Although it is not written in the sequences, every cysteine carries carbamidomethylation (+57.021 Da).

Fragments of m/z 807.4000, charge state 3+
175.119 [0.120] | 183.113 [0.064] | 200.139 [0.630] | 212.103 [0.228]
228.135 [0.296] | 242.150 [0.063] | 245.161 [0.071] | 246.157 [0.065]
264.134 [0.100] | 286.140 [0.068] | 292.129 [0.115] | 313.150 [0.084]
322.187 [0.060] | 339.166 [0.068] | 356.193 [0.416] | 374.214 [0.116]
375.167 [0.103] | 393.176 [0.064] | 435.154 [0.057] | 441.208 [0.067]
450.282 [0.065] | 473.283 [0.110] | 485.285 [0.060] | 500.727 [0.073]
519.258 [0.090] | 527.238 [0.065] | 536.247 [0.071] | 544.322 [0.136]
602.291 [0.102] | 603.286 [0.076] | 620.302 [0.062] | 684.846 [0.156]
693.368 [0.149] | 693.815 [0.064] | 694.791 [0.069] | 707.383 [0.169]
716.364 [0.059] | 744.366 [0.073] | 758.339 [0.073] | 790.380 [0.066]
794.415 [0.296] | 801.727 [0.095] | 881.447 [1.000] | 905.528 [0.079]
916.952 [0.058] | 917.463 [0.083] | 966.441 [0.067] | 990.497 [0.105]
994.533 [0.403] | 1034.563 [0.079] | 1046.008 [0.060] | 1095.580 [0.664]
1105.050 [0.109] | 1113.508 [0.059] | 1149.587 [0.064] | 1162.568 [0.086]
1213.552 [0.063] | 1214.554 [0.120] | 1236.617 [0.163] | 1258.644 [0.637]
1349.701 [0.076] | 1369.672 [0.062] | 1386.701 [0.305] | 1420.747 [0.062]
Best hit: unassigned
Neutral mass: 2419.178 Da

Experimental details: Organism(s): Ectocarpus siliculosus. Digested with trypsin. Instrument: Q Exactive HF-X; fragmentation: HCD.